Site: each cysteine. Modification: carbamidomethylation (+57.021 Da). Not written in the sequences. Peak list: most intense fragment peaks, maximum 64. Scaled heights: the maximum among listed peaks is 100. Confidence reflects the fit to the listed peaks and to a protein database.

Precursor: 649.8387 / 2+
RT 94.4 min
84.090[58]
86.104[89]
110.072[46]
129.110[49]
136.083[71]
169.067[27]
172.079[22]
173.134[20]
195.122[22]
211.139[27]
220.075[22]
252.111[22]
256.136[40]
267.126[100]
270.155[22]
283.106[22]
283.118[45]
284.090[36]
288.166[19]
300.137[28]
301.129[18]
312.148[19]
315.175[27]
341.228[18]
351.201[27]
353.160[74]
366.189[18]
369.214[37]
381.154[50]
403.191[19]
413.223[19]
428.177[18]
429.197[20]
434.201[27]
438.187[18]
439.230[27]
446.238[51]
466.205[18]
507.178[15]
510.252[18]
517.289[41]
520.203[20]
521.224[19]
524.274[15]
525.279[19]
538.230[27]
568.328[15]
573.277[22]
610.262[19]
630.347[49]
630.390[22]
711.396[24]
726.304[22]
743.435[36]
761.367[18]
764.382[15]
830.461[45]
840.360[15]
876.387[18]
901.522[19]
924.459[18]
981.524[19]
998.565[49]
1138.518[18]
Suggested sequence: QGDPASLIANNAK [firm]
Elemental formula: C54H91N17O20
Order not fixed by the main ion series: Q1-D3, I8-A9, N10-K13
Ion assignments:
| m/z | ion |
|---|---|
| 446.238 | y4 |
| 630.347 | y6 |
| 743.435 | y7 |
| 830.461 | y8 |
| 901.522 | y9 |
| 998.565 | y10 |
| 981.524 | y10-NH3 |
| 283.106 | b3-H2O |
| 284.090 | b3-NH3 |
| 538.230 | b6-H2O |
| 764.382 | b8-H2O |

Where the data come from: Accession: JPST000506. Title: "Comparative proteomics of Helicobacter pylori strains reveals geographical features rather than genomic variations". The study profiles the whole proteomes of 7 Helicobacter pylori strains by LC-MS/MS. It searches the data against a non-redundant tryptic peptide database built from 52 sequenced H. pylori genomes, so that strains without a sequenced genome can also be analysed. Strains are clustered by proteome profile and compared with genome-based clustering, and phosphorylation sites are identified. Recorded for this sample: organism: Helicobacter pylori. The proteins were cleaved with trypsin.